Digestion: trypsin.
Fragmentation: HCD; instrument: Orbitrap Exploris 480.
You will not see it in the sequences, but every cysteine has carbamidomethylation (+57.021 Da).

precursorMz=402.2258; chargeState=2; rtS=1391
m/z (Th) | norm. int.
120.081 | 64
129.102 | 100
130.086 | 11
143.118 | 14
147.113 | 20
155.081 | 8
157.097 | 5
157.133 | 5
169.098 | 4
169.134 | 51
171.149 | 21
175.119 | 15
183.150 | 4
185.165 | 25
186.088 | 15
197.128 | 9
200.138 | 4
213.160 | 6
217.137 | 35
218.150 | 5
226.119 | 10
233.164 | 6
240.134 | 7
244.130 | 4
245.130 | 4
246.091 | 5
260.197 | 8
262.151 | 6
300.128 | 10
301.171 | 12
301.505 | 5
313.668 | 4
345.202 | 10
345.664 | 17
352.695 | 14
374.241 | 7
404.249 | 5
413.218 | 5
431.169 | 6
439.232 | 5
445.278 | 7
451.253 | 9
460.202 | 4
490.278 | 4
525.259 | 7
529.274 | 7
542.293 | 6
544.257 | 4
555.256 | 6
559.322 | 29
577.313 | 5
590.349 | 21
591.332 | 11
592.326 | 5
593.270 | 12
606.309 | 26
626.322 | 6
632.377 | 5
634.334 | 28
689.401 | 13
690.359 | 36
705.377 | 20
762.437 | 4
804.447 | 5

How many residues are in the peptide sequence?
It contains 7 residues.

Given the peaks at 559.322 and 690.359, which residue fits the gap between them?
Here the gap is 131.037, a match for methionine (M) with its residue mass of 131.040.

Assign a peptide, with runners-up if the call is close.
IMNANIK (confident, 99%)

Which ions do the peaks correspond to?
- y1-H2O, 129.102
- y1-NH3, 130.086
- y1, 147.113
- a2, 217.137
- b2, 245.130
- y2, 260.197
- y3, 374.241
- y4, 445.278
- y5-NH3, 542.293
- b5, 544.257
- y5, 559.322
- y6, 690.359

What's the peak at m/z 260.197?
The ion y2 gives the peak at m/z 260.197; it corresponds to the last 2 residues (IK), charge 1+.